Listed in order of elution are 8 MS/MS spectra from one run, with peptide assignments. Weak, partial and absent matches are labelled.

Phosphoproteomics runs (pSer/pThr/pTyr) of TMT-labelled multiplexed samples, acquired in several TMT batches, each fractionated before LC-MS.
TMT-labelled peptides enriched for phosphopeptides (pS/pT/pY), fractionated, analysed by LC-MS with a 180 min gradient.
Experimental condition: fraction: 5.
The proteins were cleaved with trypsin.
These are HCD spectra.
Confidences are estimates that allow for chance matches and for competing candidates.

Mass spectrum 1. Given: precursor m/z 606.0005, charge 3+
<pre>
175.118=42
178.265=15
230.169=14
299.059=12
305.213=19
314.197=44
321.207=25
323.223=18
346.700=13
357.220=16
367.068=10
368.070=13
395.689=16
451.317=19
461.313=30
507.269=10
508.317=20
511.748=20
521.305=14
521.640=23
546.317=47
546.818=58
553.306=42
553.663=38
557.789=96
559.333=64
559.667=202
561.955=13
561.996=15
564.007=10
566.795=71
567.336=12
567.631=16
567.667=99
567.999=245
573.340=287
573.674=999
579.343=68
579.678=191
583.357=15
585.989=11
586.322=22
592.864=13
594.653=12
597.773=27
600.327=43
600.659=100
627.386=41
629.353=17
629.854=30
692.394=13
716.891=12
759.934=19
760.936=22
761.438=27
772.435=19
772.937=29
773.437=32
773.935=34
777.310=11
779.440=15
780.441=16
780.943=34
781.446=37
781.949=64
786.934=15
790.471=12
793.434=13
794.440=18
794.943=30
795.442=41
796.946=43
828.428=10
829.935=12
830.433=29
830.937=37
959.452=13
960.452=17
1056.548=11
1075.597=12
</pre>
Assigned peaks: 175.118 y1; 553.306 y5; 546.317 y10^2+; 461.313 b1; 692.394 y6-NH3; 346.700 y6-NH3^2+; 793.434 y7-NH3; 629.353 y12-H3PO4^2+; 627.386 b3-H3PO4; 314.197 b3-H3PO4^2+; 583.357 b8-H3PO4^2+; 573.340 parent-H3PO4^3+; 600.327 parent-NH3^3+; 305.213 cleaved tag; 546.818 y10^2+ iso1
Putative IDs:
#1 (tmtpro)-RPS(ph)PLATRPPPSR [0.60]

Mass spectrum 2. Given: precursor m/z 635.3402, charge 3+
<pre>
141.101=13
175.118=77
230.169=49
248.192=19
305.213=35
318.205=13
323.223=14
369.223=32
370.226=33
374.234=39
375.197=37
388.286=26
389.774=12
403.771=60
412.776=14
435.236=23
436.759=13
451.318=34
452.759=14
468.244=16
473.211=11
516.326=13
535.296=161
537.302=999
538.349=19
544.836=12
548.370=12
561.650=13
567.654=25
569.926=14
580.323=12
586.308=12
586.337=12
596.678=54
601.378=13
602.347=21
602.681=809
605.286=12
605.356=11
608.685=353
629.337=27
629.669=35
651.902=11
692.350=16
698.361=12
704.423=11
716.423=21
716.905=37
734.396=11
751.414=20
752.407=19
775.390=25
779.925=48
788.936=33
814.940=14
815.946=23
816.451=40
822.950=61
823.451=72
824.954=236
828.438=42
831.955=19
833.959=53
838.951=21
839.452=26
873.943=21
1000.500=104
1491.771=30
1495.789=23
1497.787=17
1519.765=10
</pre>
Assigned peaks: 175.118 y1; 375.197 y3; 605.286 y5; 775.390 y7; 1000.500 y9; 716.905 y10^2+; 452.759 b2^2+; 403.771 b2-H3PO4^2+; 516.326 b4-H3PO4^2+; 544.836 b5-H3PO4^2+; 601.378 b6-H3PO4^2+; 651.902 b7-H3PO4^2+; 716.423 b8-H3PO4^2+; 602.681 parent-H3PO4^3+; 629.337 parent-H2O^3+; 629.669 parent-NH3^3+; 305.213 cleaved tag
Putative IDs:
#1 (tmtpro)-S(ph)K(tmtpro)PQGLTEAER [0.98]
Share of listed intensity explained: 31%
Cleavages seen: 6 of 10
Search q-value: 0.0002
Order not shown by the fragments: P3-Q4, G5-L6, T7-E8, A9-E10

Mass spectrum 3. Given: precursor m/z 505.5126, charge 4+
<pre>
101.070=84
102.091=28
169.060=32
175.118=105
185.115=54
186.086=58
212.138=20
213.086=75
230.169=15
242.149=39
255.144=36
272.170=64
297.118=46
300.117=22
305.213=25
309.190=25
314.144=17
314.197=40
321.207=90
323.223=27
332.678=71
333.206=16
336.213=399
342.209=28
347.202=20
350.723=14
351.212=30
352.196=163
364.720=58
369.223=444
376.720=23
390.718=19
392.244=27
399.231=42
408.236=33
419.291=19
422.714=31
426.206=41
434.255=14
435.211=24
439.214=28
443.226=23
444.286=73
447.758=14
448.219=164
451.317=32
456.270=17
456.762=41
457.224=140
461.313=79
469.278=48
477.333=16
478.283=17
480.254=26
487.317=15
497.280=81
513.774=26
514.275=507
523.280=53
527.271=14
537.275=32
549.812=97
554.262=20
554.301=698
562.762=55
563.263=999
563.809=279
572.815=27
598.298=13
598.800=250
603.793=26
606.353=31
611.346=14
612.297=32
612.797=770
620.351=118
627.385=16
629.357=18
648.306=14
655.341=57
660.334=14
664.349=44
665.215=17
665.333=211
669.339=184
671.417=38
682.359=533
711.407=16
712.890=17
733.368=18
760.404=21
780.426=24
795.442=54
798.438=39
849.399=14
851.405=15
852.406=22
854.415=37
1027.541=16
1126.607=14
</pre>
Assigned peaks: 175.118 y1; 272.170 y2; 369.223 y3; 185.115 y3^2+; 497.280 y4; 554.301 y5; 682.359 y6; 795.442 y7; 447.758 y8^2+; 461.313 b1; 457.224 b5^2+; 563.263 b7^2+; 612.797 b8^2+; 669.339 b9^2+; 733.368 b10^2+; 255.144 y2-NH3; 351.212 y3-H2O; 352.196 y3-NH3; 480.254 y4-NH3; 537.275 y5-NH3; 665.333 y6-NH3; 627.385 b3-H3PO4; 314.197 b3-H3PO4^2+; 364.720 b4-H3PO4^2+; 408.236 b5-H3PO4^2+; 448.219 b5-H2O^2+; 456.762 b6-H3PO4^2+; 1027.541 b7-H3PO4; 514.275 b7-H3PO4^2+; 554.262 b7-H2O^2+; 1126.607 b8-H3PO4; 563.809 b8-H3PO4^2+; 603.793 b8-H2O^2+; 620.351 b9-H3PO4^2+; 660.334 b9-H2O^2+; 712.890 b11-H3PO4^2+; 186.086 internal-QG; 213.086 internal-PD; 242.149 internal-LQ; 300.117 internal-SPD; 314.144 internal-QGQ; 665.215 internal-PS(ph)TSPD; 101.070 Q immonium; 305.213 cleaved tag
Putative IDs:
#1 (tmtpro)-RPS(ph)TSPDVLQGQPPR [0.95]
Share of listed intensity explained: 74%
Cleavages seen: 10 of 14
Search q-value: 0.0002
Order not shown by the fragments: P2-S5, P6-D7

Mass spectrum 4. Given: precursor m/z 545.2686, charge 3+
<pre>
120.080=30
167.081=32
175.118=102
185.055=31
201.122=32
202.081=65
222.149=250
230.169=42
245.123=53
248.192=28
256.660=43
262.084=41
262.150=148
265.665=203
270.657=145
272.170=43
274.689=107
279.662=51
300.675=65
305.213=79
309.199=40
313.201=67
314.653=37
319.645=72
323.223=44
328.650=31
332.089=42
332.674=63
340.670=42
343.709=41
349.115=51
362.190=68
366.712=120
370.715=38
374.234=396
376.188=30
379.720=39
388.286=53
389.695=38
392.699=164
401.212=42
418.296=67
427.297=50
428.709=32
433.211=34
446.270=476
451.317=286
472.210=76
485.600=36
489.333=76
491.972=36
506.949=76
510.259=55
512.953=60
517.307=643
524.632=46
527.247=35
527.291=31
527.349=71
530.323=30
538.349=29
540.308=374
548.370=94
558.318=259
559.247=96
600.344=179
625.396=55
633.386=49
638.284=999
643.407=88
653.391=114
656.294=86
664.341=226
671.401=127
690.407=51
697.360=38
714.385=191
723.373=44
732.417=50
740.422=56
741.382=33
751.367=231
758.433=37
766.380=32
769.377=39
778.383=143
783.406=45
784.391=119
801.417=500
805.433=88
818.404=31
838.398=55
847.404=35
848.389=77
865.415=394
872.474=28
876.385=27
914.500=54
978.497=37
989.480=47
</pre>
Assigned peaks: 175.118 y1; 262.150 y2; 446.270 y4; 517.307 y5; 664.341 y6; 332.674 y6^2+; 778.383 y7; 389.695 y7^2+; 865.415 y8; 433.211 y8^2+; 978.497 y9; 472.210 b1; 656.294 b3; 769.377 b4; 245.123 y2-NH3; 600.344 y6-CH4SO; 300.675 y6-CH4SO^2+; 714.385 y7-CH4SO; 801.417 y8-CH4SO; 847.404 y8-H2O; 848.389 y8-NH3; 401.212 y8-CH4SO^2+; 914.500 y9-CH4SO; 558.318 b3-H3PO4; 638.284 b3-H2O; 671.401 b4-H3PO4; 751.367 b4-H2O; 758.433 b5-H3PO4; 838.398 b5-H2O; 872.474 b6-H3PO4; 741.382 a4; 201.122 internal-SI; 202.081 internal-SN; 262.084 internal-NM(ox); 349.115 internal-SNM(ox); 305.213 cleaved tag
Putative IDs:
#1 (tmtpro)-S(ph)PSISNM(ox)AALSR [0.99]
Share of listed intensity explained: 54%
Cleavages seen: 9 of 11
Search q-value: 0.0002
Order not shown by the fragments: P2-S3, A9-L10

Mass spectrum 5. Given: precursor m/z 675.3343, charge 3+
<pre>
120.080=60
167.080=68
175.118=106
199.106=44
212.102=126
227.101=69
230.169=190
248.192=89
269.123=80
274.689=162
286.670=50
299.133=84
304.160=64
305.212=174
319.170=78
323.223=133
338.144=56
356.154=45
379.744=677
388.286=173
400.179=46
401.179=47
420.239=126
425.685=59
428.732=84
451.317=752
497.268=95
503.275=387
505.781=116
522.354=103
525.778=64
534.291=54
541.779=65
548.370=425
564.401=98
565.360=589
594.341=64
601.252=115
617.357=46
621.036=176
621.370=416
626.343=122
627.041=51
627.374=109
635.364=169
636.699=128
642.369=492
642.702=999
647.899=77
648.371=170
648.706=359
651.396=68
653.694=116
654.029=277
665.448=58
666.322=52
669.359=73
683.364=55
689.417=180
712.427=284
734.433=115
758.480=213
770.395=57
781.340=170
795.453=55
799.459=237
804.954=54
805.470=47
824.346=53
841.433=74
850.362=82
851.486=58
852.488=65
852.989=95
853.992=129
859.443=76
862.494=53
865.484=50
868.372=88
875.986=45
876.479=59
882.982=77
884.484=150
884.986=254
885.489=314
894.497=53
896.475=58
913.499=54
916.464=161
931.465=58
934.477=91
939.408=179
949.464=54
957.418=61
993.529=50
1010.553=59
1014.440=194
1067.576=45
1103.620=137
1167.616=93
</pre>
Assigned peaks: 451.317 y1; 565.360 y2; 712.427 y3; 799.459 y4; 913.499 y5; 1010.553 y6; 505.781 y6^2+; 1067.576 y7; 534.291 y7^2+; 420.239 b1; 601.252 b2; 957.418 b6; 1014.440 b7; 896.475 y5-NH3; 993.529 y6-NH3; 497.268 y6-NH3^2+; 525.778 y7-NH3^2+; 503.275 b2-H3PO4; 781.340 b4-H2O; 868.372 b5-H2O; 859.443 b6-H3PO4; 939.408 b6-H2O; 916.464 b7-H3PO4; 269.123 internal-GPN; 299.133 internal-PNS; 356.154 internal-GPNS; 120.080 F immonium; 305.212 cleaved tag
Putative IDs:
#1 (tmtpro)-DT(ph)PTSAGPNSFNK(tmtpro) [0.99]
Share of listed intensity explained: 31%
Cleavages seen: 9 of 12
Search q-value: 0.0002
Order not shown by the fragments: P3-A6

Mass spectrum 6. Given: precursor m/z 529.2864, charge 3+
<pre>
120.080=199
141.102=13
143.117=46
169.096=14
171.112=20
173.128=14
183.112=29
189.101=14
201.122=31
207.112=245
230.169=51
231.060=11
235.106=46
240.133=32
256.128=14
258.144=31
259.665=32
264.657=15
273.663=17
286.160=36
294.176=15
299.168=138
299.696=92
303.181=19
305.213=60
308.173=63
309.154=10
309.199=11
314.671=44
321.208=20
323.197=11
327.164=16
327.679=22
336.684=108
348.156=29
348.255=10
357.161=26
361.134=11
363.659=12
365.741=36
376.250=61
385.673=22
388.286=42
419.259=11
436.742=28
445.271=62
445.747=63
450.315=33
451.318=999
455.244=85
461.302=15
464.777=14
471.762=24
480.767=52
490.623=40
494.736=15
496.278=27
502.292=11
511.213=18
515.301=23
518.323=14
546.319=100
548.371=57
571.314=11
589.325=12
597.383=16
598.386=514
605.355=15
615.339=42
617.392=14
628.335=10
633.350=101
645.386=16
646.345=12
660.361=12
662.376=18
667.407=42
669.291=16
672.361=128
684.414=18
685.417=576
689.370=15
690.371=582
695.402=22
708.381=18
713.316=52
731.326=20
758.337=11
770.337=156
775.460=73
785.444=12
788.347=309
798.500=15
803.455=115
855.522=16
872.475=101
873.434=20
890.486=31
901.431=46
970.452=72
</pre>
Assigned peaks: 451.318 y1; 598.386 y2; 299.696 y2^2+; 685.417 y3; 798.500 y4; 855.522 y5; 376.250 b1; 731.326 b4; 788.347 b5; 901.431 b6; 667.407 y3-H2O; 419.259 y5-H2O^2+; 445.271 b2-H3PO4; 546.319 b3-H3PO4; 633.350 b4-H3PO4; 713.316 b4-H2O; 690.371 b5-H3PO4; 770.337 b5-H2O; 803.455 b6-H3PO4; 890.486 b7-H3PO4; 970.452 b7-H2O; 348.255 a1; 873.434 a6; 143.117 internal-GL-CO; 171.112 internal-GL; 173.128 internal-LS-CO; 183.112 internal-LS-H2O; 201.122 internal-LS; 207.112 internal-SF-CO; 235.106 internal-SF; 240.133 internal-SGL-H2O; 258.144 internal-SGL; 120.080 F immonium; 305.213 cleaved tag
Putative IDs:
#1 (tmtpro)-AS(ph)TSGLSFK(tmtpro) [0.95]
Share of listed intensity explained: 71%
Cleavages seen: 6 of 8
Order not shown by the fragments: S2-S4

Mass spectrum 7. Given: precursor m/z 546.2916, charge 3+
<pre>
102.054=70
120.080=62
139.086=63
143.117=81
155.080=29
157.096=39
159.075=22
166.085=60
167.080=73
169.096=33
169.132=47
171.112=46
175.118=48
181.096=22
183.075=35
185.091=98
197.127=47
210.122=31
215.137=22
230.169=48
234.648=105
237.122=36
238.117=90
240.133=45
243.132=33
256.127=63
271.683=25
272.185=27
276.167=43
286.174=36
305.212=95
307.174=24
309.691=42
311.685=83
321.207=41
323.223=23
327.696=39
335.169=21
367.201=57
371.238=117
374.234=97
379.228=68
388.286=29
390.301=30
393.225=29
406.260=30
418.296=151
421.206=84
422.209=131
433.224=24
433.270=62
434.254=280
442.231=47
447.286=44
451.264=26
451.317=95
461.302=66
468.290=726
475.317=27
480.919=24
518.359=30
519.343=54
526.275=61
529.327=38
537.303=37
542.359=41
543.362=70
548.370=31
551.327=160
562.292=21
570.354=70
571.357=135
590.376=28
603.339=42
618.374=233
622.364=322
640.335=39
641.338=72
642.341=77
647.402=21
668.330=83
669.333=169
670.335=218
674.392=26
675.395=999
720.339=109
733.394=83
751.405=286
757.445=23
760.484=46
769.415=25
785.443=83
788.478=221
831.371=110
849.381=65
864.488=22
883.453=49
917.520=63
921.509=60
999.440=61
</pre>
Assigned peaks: 175.118 y1; 371.238 y3; 468.290 y4; 234.648 y4^2+; 720.339 y6; 849.381 y7; 434.254 b1; 618.374 b3; 675.395 b4; 788.478 b5; 917.520 b6; 451.264 y4-NH3; 551.327 y5-H3PO4; 276.167 y5-H3PO4^2+; 622.364 y6-H3PO4; 311.685 y6-H3PO4^2+; 751.405 y7-H3PO4; 831.371 y7-H2O; 864.488 y8-H3PO4; 921.509 y9-H3PO4; 529.327 b2-H2O; 406.260 a1; 519.343 a2; 590.376 a3; 647.402 a4; 760.484 a5; 143.117 internal-GL-CO; 169.132 internal-PV-CO; 171.112 internal-GL; 197.127 internal-PV; 215.137 internal-LE-CO; 243.132 internal-LE; 102.054 E immonium; 305.212 cleaved tag
Putative IDs:
#1 (tmtpro)-EIAGLEAT(ph)PPVR [0.99]
Share of listed intensity explained: 56%
Cleavages seen: 8 of 11
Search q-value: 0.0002
Order not shown by the fragments: I2-A3, A7-T8, P10-V11

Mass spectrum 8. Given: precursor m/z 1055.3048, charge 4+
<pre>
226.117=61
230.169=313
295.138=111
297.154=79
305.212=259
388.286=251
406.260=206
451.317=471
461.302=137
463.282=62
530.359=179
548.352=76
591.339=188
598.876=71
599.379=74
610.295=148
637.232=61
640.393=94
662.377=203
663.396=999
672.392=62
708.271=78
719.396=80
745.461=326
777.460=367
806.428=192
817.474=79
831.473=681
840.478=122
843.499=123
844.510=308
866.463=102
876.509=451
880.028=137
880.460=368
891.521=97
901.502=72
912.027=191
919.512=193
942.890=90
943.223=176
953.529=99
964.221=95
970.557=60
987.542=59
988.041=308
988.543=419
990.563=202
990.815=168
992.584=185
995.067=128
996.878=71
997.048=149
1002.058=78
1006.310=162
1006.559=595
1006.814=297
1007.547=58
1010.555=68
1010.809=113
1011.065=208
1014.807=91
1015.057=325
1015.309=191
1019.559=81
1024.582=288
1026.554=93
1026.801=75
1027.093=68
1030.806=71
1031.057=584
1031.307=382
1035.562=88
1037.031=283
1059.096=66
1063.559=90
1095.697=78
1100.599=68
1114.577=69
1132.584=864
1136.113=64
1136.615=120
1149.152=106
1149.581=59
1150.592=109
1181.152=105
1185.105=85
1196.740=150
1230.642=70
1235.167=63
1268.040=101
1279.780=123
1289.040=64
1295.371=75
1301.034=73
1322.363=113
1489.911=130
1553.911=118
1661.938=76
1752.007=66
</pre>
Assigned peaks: 451.317 y1; 663.396 y3; 1095.697 y4; 548.352 y4^2+; 1196.740 y5; 598.876 y5^2+; 672.392 y6^2+; 1553.911 y8; 777.460 y8^2+; 1752.007 y10; 876.509 y10^2+; 912.027 y11^2+; 1024.582 y13^2+; 996.878 y18^3+; 406.260 b1; 463.282 b2; 591.339 b3; 662.377 b4; 719.396 b5; 806.428 b6; 919.512 b7; 1063.559 b9; 880.460 b12^2+; 1279.780 y6-CH4SO; 640.393 y6-CH4SO^2+; 1489.911 y8-CH4SO; 745.461 y8-CH4SO^2+; 844.510 y10-CH4SO^2+; 880.028 y11-CH4SO^2+; 992.584 y13-CH4SO^2+; 1059.096 y14-H3PO4^2+; 1181.152 y16-H3PO4^2+; 901.502 b7-H2O; 1132.584 b10-H3PO4; 1661.938 b12-H3PO4; 831.473 b12-H3PO4^2+; 953.529 b14-H3PO4^2+; 1037.031 b15-H3PO4^2+; 1149.581 b17-H3PO4^2+; 1185.105 b18-H3PO4^2+; 891.521 a7; 1035.562 a9; 1030.806 parent-H3PO4^4+; 226.117 internal-PQ; 297.154 internal-PQA; 530.359 internal-PK(tmtpro); 637.232 internal-PFS(ph)PQ; 708.271 internal-PFS(ph)PQA; 305.212 cleaved tag; 599.379 y5^2+ iso1
Putative IDs:
#1 (tmtpro)-TGQAGSLSGS(ph)PK(tmtpro)PFS(ph)PQAPTPIM(ox)TK(tmtpro)PDK(tmtpro) [0.90]
Share of listed intensity explained: 56%
Cleavages seen: 19 of 27
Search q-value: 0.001
Order not shown by the fragments: S8-G9, P11-K12, P13-S15, P16-Q17, P19-T20, P21-I22, P26-D27